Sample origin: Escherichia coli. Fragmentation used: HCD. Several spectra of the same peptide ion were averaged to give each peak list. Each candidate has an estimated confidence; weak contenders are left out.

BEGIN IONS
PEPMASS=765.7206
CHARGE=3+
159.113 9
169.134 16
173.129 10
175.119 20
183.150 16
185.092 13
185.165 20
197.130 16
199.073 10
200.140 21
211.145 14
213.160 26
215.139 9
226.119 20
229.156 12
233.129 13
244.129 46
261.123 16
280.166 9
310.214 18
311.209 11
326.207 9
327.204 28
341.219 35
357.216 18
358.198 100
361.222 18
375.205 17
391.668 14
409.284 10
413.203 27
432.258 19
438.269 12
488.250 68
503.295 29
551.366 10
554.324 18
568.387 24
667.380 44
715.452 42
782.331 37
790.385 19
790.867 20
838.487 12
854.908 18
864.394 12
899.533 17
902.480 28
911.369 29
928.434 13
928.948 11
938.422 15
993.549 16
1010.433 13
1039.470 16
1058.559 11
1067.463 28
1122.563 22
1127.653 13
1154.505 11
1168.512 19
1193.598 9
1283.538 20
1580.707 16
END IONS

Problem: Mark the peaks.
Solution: y1 175.119, y3 361.222, y4 432.258, y5 503.295, y6 911.369, y7 1010.433, y8 1067.463, y9 1168.512, y10 1283.538, y13 1580.707, y13^2 790.867, y14^2 864.394, b5 568.387, b6 715.452, b8 899.533, b10 1127.653, b2-NH3 211.145, b4-NH3 438.269, VLN internal 327.204, LNI internal 341.219, NIF internal 375.205, PSID internal 413.203

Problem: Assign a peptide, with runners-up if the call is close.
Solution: KVLNIFPSIDTGVC[+305.0682]AASVR
Confidence: 99%

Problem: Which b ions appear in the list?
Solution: b5, b6, b8 and b10.